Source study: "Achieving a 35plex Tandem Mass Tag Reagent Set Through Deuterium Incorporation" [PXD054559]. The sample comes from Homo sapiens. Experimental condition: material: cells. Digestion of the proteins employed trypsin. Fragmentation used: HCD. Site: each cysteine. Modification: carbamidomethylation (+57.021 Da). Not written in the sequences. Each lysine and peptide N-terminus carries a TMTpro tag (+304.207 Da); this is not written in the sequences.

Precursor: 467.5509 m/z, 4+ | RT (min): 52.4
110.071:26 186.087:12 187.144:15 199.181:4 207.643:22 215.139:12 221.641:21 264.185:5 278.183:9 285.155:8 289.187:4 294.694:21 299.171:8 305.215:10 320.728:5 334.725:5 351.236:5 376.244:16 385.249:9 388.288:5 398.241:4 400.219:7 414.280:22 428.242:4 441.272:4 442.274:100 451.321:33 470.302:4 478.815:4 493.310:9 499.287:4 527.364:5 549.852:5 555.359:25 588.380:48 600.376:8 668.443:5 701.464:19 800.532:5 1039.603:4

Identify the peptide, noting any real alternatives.
HIITLGQVIHK
Match confidence: 0.99

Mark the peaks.
110.071 imm(H), 186.087 int GQ, 187.144 int IT-CO, 215.139 int IT, 221.641 b(1)++, 278.183 b(2)++, 285.155 int GQV, 294.694 y(2)++, 299.171 int LGQ, 305.215 tag ion, 334.725 b(3)++, 351.236 y(3)++, 376.244 b(4)-H2O++, 385.249 b(4)++, 398.241 int LGQV, 400.219 int TLGQ, 414.280 a(1), 442.274 b(1), 451.321 y(1), 470.302 b(6)++, 493.310 y(6)++, 527.364 a(2), 549.852 y(7)++, 555.359 b(2), 588.380 y(2), 600.376 y(8)++, 668.443 b(3), 701.464 y(3), 800.532 y(4)

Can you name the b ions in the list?
b1, b2, b3, b4 and b6.